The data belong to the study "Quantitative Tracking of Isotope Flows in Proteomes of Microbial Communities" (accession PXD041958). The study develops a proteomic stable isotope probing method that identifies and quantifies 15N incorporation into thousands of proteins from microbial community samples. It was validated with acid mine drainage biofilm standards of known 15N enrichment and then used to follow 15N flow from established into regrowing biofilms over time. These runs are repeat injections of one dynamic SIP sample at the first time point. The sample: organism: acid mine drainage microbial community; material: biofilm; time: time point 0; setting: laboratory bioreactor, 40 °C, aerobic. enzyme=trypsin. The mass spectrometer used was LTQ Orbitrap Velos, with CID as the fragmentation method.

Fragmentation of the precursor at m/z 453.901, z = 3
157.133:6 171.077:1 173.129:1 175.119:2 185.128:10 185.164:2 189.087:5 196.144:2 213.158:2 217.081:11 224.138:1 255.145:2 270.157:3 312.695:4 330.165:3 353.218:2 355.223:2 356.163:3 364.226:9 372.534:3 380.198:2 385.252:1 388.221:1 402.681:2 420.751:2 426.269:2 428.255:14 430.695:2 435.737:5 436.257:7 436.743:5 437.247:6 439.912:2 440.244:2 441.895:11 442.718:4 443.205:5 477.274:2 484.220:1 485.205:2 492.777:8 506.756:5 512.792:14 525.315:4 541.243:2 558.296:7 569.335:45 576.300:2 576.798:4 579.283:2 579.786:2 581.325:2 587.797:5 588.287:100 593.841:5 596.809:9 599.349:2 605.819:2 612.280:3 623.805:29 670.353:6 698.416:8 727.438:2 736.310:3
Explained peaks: 588.287 y11++, 623.805 y12++, 185.128 b2, 157.133 a2, 506.756 y10++, 525.315 y5, 312.695 y6++, 736.310 b7, 579.786 y11-H2O++ iso1, 579.283 y11-H2O++
Peptide: IAYDSGQ[Deamidated]VGLHAK
Certainty: 45%